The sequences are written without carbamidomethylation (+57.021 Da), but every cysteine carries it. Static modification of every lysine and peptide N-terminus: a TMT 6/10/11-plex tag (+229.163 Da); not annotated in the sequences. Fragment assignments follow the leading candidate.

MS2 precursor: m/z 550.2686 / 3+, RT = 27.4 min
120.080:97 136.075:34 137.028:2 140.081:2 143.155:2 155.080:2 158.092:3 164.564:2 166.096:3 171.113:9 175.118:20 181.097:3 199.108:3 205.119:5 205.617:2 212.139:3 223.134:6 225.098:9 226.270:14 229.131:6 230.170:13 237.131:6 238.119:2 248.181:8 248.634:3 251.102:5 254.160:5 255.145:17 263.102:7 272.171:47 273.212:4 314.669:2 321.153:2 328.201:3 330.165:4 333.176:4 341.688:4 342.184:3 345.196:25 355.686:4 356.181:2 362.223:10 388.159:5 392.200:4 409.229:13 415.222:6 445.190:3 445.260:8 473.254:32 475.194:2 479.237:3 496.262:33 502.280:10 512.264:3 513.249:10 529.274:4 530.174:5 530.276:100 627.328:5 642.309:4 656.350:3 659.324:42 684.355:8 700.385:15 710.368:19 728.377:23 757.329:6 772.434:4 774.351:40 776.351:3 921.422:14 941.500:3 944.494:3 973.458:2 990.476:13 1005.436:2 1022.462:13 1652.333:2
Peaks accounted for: {"y1+": 175.118, "y2+": 272.171, "y3+": 409.229, "y3++": 205.119, "y4+": 496.262, "y4++": 248.634, "y5+": 659.324, "y5++": 330.165, "y6+": 774.351, "y7+": 921.422, "y8+": 1022.462, "b1+": 345.196, "b2+": 473.254, "b3+": 530.276, "b4+": 627.328, "b5+": 728.377, "b7+": 990.476, "y1-NH3+": 158.092, "y2-H2O+": 254.160, "y2-NH3+": 255.145, "y3-NH3+": 392.200, "y4-NH3+": 479.237, "y6-NH3+": 757.329, "y8-NH3+": 1005.436, "b3-H2O+": 512.264, "b3-NH3+": 513.249, "b5-H2O+": 710.368, "a2+": 445.260, "a3+": 502.280, "a5+": 700.385, "internal GP": 155.080, "internal PT-CO": 171.113, "internal PT-H2O": 181.097, "internal PT": 199.108, "internal SH": 225.098, "internal YS": 251.102, "internal FD": 263.102, "internal YSH": 388.159, "imm F": 120.080, "imm Y": 136.075, "whole tag": 230.170}
First choice: DQGPTFDYSHPR - 0.99
Theoretical neutral mass: 1647.7844 Da; Precursor error: -0.3 ppm; Cleavages seen: 11 of 11; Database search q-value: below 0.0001; Source protein: Beta-1,4-galactosyltransferase 3 (B4GALT3, O60512); Neutral mass: 1647.784 Da; Stretches of unproven order: none

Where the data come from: Taxon: Homo sapiens. The sample: strain: SaOS-2; material: osteosarcoma cells; tmt mix: MST4 overexpression and empty vector control, three replicates each. Proteins were digested with trypsin. For these measurements the instrument was Orbitrap Fusion and fragmentation was done by HCD.